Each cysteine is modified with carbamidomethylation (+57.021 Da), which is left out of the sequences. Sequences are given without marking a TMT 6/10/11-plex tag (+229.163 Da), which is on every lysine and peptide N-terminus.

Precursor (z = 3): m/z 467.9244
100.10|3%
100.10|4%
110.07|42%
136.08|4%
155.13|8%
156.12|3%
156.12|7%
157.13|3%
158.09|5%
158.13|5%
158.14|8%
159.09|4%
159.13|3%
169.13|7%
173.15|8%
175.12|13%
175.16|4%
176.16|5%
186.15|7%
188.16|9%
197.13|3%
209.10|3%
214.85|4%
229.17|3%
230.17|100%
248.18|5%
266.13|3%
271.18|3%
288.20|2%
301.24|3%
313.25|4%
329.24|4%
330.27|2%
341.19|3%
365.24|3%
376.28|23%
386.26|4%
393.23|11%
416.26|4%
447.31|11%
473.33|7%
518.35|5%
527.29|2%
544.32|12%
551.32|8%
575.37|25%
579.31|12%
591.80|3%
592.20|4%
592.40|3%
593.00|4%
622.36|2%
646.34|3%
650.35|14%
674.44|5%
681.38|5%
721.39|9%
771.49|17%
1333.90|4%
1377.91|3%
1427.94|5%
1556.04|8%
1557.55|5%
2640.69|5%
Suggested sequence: YWAAHQQLR
Est. probability: 99%
Not ruled out: none in contention
Formula: C62[13C]4H97N18[15N]O15 | Monoisotopic mass: 1400.7516 Da | Precursor error: -0.2 ppm | Explained intensity: 50% | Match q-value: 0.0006 | Neutral mass: 1400.751 Da | Residues whose order the peaks leave open: none
Fragment matches:
100.10|3% <?>
100.10|4% <?>
110.07|42% <immonium H>
136.08|4% <immonium Y>
155.13|8% <?>
156.12|3% <?>
156.12|7% <?>
157.13|3% <?>
158.09|5% <y(1)-17>
158.13|5% <?>
158.14|8% <?>
159.09|4% <immonium W>
159.13|3% <?>
169.13|7% <?>
173.15|8% <?>
175.12|13% <y(1)>
175.16|4% <?>
176.16|5% <?>
186.15|7% <?>
188.16|9% <?>
197.13|3% <?>
209.10|3% <?>
214.85|4% <?>
229.17|3% <?>
230.17|100% <whole tag>
248.18|5% <?>
266.13|3% <?>
271.18|3% <y(2)-17>
288.20|2% <y(2)>
301.24|3% <?>
313.25|4% <?>
329.24|4% <?>
330.27|2% <?>
341.19|3% <y(5)^2>
365.24|3% <a(1)>
376.28|23% <?>
386.26|4% <?>
393.23|11% <b(1)>
416.26|4% <y(3)>
447.31|11% <?>
473.33|7% <?>
518.35|5% <?>
527.29|2% <y(4)-17>
544.32|12% <y(4)>
551.32|8% <a(2)>
575.37|25% <?>
579.31|12% <b(2)>
591.80|3% <?>
592.20|4% <?>
592.40|3% <?>
593.00|4% <?>
622.36|2% <a(3)>
646.34|3% <?>
650.35|14% <b(3)>
674.44|5% <?>
681.38|5% <y(5)>
721.39|9% <b(4)>
771.49|17% <?>
1333.90|4% <?>
1377.91|3% <?>
1427.94|5% <?>
1556.04|8% <?>
1557.55|5% <?>
2640.69|5% <?>

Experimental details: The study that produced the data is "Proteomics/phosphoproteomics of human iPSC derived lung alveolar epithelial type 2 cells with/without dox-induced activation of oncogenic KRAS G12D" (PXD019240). Species: Homo sapiens. Recorded for this sample: strain: iPSC line with NKX2-1 GFP and SFTPC tdTomato reporters; material: iPSC-derived alveolar epithelial type 2 cells; genotype: doxycycline-inducible KRAS G12D in AAVS1; extract: whole proteome; tmt mix: doxycycline vs vehicle. Digested with trypsin. Source instrument: Q Exactive HF-X. The software merged each recognised isotope cluster into one peak at charge 1.